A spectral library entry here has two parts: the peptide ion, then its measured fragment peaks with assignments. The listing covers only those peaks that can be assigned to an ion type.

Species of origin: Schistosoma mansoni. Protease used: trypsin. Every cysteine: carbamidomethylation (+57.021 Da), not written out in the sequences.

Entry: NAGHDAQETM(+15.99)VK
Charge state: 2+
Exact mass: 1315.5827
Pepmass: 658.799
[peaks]
- 102.055[9] imm(E)
- 110.071[100] imm(H)
- 129.102[66] y1-H2O
- 130.086[37] y1-NH3
- 147.112[54] y1
- 186.087[32] b2
- 246.181[23] y2
- 310.114[13] int(GHD)
- 329.219[12] y3-CH4SO
- 352.172[14] a4
- 380.167[10] b4
- 381.148[12] int(AGHD)
- 430.264[13] y4-CH4SO
- 494.265[10] y4
- 495.195[14] b5
- 566.232[13] b6
- 694.292[13] b7
- 758.404[26] y7-CH4SO
- 822.406[11] y7
- 873.430[53] y8-CH4SO
- 906.371[21] b9-H2O
- 937.434[14] y8
- 1010.493[42] y9-CH4SO
- 1067.516[19] y10-CH4SO
- 1074.487[26] y9
END
Chance of being right: 99%

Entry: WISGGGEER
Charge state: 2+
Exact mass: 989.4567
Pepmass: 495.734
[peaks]
- 84.045[9] imm(E-H2O)
- 86.097[100] imm(L/I)
- 102.055[7] imm(E)
- 112.087[4] imm(R-NH3)
- 175.118[29] y1
- 272.175[23] a2
- 304.162[6] y2
- 669.310[10] b7-H2O
- 691.299[28] y7
- 804.379[5] y8
END
Chance of being right: 98%

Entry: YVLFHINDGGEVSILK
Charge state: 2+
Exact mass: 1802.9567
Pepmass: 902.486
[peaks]
- 129.102[75] y1-H2O
- 130.086[31] y1-NH3
- 136.075[70] imm(Y)
- 147.113[59] y1
- 173.128[22] int(SI-CO)
- 183.113[16] int(SI-H2O)
- 201.123[27] int(SI)
- 223.155[20] int(HI-CO)
- 228.134[20] int(IN)
- 233.164[48] int(LF-CO)
- 235.144[71] a2
- 244.093[21] int(GGE)
- 251.149[21] int(HI)
- 260.196[48] y2
- 261.160[36] int(LF)
- 263.138[100] b2
- 285.134[33] int(FH)
- 376.223[32] b3
- 398.217[43] int(LFH)
- 460.313[32] y4
- 564.305[15] y11-NH3^2+
- 632.359[36] a5
- 660.351[47] b5
- 773.436[40] b6
- 802.464[24] y8
- 1002.503[16] b8
- 1031.534[70] y10
- 1116.531[32] b10
- 1144.628[30] y11
- 1245.592[94] b11
- 1281.696[51] y12
- 1344.661[18] b12
- 1413.671[51] b13-H2O
- 1431.696[33] b13
END
Chance of being right: 99%